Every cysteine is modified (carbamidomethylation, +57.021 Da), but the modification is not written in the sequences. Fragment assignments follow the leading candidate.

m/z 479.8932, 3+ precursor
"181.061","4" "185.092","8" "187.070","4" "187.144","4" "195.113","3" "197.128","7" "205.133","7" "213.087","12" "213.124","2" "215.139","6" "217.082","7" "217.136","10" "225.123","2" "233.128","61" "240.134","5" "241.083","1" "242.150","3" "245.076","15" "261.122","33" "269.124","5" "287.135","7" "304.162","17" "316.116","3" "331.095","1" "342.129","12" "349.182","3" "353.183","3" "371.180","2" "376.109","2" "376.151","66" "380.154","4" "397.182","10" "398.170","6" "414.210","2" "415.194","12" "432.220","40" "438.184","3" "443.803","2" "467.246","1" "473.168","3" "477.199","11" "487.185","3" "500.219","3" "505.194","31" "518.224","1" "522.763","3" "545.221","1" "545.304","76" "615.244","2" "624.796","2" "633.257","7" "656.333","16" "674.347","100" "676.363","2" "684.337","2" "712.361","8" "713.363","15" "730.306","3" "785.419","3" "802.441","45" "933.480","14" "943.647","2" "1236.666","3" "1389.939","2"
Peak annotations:
| m/z | ion |
|---|---|
| 187.07 | int. AD |
| 217.08 | int. DE-CO |
| 233.13 | a2 |
| 242.15 | int. IQ |
| 245.08 | int. DE |
| 261.12 | b2 |
| 287.14 | y2-NH3 |
| 304.16 | y2 |
| 316.12 | int. ADE |
| 376.15 | b3 |
| 414.21 | y3-H2O |
| 415.19 | y3-NH3 |
| 432.22 | y3 |
| 438.18 | b7-H2O++ |
| 467.25 | y7++ |
| 477.20 | a4 |
| 487.19 | b4-H2O |
| 505.19 | b4 |
| 518.22 | int. EMKE |
| 522.76 | y8-H2O++ |
| 545.30 | y4 |
| 624.80 | y10++ |
| 656.33 | y5-H2O |
| 674.35 | y5 |
| 785.42 | y6-NH3 |
| 802.44 | y6 |
| 933.48 | y7 |
Call: [+26.0157]-YADEMKEIQER
Posterior probability: 0.90
Calculated monoisotopic mass: 1436.6606 Da
Share of listed intensity explained: 77%
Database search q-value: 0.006
From protein: Transcriptional regulator protein Pur-beta (PURB, Q96QR8)
Position in protein: 275-285
Protein's organism: Homo sapiens

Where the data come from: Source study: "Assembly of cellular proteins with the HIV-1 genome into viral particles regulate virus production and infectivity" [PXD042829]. The sample was sourced from Homo sapiens. The peptides result from digestion with trypsin. Spectra from Q Exactive. These are deconvoluted peaks, so an ion of higher charge, the precursor included, can appear at its 1+ m/z.